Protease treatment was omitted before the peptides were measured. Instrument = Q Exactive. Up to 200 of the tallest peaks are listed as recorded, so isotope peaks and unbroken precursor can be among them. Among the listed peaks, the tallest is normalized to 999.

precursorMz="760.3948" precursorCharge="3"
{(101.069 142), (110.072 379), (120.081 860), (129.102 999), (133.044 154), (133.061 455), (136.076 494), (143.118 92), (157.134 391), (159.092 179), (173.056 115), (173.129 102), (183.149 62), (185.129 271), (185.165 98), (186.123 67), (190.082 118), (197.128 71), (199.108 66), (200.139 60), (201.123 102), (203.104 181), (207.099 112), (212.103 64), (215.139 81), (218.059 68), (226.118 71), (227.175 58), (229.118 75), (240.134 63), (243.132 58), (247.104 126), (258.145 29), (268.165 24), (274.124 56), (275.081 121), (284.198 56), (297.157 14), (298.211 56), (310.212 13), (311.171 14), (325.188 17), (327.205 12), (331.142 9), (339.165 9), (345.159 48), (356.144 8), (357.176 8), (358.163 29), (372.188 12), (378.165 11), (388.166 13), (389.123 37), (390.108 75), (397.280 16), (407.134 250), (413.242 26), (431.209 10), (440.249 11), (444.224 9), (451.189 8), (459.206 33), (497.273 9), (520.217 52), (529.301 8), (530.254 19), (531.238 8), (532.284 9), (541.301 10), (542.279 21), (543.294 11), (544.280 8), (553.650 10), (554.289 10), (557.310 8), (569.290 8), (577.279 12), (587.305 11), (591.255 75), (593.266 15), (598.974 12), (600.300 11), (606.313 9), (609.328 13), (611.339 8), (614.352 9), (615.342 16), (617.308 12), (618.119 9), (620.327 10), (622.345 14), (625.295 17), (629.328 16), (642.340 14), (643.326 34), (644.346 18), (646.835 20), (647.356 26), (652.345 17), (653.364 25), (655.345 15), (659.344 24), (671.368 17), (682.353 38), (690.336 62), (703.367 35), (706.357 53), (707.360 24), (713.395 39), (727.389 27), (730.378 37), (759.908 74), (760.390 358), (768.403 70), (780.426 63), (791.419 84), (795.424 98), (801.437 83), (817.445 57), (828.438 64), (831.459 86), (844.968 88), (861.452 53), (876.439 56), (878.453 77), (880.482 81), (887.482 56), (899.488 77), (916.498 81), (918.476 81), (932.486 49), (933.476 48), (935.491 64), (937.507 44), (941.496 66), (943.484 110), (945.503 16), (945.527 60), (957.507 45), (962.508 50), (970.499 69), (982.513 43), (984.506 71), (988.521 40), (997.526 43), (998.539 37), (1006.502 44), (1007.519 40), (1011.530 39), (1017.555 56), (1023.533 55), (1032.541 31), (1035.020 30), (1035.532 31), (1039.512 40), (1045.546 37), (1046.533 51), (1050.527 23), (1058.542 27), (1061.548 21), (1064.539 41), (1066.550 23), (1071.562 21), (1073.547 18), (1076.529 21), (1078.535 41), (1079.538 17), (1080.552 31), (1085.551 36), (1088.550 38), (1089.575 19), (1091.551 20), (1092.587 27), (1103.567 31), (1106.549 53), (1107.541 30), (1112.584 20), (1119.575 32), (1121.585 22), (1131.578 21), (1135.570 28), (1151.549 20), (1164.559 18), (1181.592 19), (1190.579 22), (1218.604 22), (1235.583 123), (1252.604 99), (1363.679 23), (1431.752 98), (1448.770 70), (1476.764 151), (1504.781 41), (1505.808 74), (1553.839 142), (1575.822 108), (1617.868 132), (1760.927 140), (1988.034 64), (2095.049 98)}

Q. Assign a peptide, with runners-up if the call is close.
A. AILDETKGDYEKILVALC(+57.02)GGN, probability 99%

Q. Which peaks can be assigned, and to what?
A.
133.06 y1
190.08 y2
247.10 y3
407.13 y4
520.22 y5
591.26 y6
690.34 y7
916.50 y9
2095.05 y19
185.13 b2
298.21 b3
413.24 b4
542.28 b5
643.33 b6
828.44 b8
943.48 b9
1106.55 b10
1235.58 b11
1363.68 b12
682.35 b12^2
1476.76 b13
795.42 b14^2
844.97 b15^2
880.48 b16^2
1045.55 b19^2
173.06 y2-NH3
389.12 y4-H2O
390.11 y4-NH3
1039.51 y19-NH3^2
1088.55 b10-H2O
730.38 b13-NH3^2
157.13 a2
1448.77 a13
760.39 parent^3
275.08 int C(+57.02)GG
284.20 int LVA
331.14 int LC(+57.02)G
345.16 int ALC(+57.02)
358.16 int LDE
388.17 int LC(+57.02)GG
397.28 int ILVA
459.21 int LDET
133.04 Imm-C(cam)
136.08 Imm-Y

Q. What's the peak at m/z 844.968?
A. The signal at m/z 844.968 is annotated b15^2: the first 15 residues (AILDETKGDYEKILV), charge 2+.